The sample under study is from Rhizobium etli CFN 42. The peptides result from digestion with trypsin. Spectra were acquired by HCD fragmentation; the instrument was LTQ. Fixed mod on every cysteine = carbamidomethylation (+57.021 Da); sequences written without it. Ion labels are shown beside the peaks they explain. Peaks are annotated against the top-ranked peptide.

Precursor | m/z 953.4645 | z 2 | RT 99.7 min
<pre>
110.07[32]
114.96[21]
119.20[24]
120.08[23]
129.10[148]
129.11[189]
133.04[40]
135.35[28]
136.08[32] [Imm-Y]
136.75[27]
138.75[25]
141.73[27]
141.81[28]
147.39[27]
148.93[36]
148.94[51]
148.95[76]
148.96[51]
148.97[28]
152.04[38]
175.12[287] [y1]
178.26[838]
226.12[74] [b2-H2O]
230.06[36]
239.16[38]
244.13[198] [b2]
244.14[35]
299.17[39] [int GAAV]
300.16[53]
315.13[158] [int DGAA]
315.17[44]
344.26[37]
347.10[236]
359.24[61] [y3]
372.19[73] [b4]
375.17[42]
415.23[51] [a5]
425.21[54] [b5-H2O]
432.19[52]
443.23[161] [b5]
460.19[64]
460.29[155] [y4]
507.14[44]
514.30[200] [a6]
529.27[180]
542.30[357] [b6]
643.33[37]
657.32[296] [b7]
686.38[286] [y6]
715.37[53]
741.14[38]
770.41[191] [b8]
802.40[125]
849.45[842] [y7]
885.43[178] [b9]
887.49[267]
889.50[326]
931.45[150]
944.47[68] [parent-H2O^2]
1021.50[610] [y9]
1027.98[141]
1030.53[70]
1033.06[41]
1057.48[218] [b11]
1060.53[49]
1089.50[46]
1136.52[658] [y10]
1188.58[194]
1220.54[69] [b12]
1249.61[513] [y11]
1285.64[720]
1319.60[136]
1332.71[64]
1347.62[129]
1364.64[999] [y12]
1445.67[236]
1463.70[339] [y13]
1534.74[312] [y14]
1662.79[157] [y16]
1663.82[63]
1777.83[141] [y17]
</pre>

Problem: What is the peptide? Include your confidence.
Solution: KDGAAVDIDGDYPETLAR (0.99)

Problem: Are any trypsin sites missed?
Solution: Yes: after K1 (1 in all).

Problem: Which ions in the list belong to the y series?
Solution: y1, y3, y4, y6, y7, y9, y10, y11, y12, y13, y14, y16 and y17.

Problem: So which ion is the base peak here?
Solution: The peak at m/z 1364.64 is assigned to y12, which represents the last 12 residues (DIDGDYPETLAR), charge 1+.

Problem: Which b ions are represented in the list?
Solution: b2, b4, b5, b6, b7, b8, b9, b11 and b12.